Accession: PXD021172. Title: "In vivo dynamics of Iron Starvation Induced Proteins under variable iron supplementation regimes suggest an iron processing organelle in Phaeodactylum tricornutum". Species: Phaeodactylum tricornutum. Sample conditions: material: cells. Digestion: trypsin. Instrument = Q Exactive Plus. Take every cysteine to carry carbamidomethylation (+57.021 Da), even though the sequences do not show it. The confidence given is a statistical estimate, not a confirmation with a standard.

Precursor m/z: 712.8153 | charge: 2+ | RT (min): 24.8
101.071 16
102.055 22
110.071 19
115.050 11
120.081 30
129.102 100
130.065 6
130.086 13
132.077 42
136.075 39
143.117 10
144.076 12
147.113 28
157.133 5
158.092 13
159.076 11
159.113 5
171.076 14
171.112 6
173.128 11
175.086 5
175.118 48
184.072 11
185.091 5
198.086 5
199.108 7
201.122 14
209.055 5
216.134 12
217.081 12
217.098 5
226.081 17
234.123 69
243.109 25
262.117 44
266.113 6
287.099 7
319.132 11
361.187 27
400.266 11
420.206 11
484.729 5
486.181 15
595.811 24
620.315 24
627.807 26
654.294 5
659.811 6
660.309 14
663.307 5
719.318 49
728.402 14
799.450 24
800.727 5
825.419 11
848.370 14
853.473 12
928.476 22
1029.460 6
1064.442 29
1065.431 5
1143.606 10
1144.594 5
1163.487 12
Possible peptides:
* NFVSEEPSDADSK | 0.99
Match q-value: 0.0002
Protein's organism: Phaeodactylum tricornutum
What each peak is:
101.071 16 unknown
102.055 22 imm E
110.071 19 unknown
115.050 11 unknown
120.081 30 imm F
129.102 100 y1-H2O+
130.065 6 unknown
130.086 13 y1-NH3+
132.077 42 unknown
136.075 39 unknown
143.117 10 unknown
144.076 12 unknown
147.113 28 y1+
157.133 5 unknown
158.092 13 unknown
159.076 11 unknown
159.113 5 unknown
171.076 14 unknown
171.112 6 unknown
173.128 11 unknown
175.086 5 unknown
175.118 48 unknown
184.072 11 unknown
185.091 5 unknown
198.086 5 unknown
199.108 7 unknown
201.122 14 unknown
209.055 5 unknown
216.134 12 y2-H2O+
217.081 12 unknown
217.098 5 unknown
226.081 17 unknown
234.123 69 a2+
243.109 25 unknown
262.117 44 b2+
266.113 6 unknown
287.099 7 unknown
319.132 11 unknown
361.187 27 b3+
400.266 11 unknown
420.206 11 y4+
484.729 5 unknown
486.181 15 PSDAD internal
595.811 24 unknown
620.315 24 unknown
627.807 26 unknown
654.294 5 unknown
659.811 6 unknown
660.309 14 unknown
663.307 5 unknown
719.318 49 y7+
728.402 14 unknown
799.450 24 unknown
800.727 5 unknown
825.419 11 unknown
848.370 14 y8+
853.473 12 unknown
928.476 22 unknown
1029.460 6 unknown
1064.442 29 y10+
1065.431 5 unknown
1143.606 10 unknown
1144.594 5 unknown
1163.487 12 y11+